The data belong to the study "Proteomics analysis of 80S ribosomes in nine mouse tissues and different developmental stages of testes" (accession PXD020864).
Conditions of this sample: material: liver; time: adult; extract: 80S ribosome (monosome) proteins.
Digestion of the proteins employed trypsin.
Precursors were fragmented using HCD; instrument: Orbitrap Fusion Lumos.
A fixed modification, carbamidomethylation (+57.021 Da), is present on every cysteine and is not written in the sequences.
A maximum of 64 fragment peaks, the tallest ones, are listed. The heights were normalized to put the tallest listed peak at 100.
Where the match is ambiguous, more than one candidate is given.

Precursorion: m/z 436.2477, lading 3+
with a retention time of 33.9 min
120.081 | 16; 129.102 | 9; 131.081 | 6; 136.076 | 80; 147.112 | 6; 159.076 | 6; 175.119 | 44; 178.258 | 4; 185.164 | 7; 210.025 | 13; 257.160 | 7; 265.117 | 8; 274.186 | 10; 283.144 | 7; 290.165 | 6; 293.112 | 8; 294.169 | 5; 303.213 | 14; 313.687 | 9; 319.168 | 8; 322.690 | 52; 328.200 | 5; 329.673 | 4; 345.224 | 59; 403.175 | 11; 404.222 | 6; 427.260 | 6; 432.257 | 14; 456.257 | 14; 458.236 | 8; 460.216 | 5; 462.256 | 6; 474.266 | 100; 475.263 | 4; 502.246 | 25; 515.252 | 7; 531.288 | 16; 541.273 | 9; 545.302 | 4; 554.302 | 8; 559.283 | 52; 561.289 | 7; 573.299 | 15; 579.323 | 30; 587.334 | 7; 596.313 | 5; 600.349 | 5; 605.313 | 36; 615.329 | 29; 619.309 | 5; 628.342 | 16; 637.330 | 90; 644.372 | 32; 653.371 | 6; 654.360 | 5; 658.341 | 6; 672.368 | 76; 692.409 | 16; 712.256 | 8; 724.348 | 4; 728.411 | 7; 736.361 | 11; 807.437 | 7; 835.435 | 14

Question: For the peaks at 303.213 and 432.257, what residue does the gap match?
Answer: A gap of 129.044 fits glutamate (E), residue mass 129.043.

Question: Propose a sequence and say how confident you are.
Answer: MRDVILFEKR
Assignment confidence: very strong
Not ruled out: none

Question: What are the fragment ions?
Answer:
175.119	y1
303.213	y2
432.257	y3
579.323	y4
290.165	y4^2
692.409	y5
403.175	b3
502.246	b4
615.329	b5
728.411	b6
587.334	a5
120.081	F immonium

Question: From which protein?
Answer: Plasminogen (Plg, P20918), residues 88 to 97.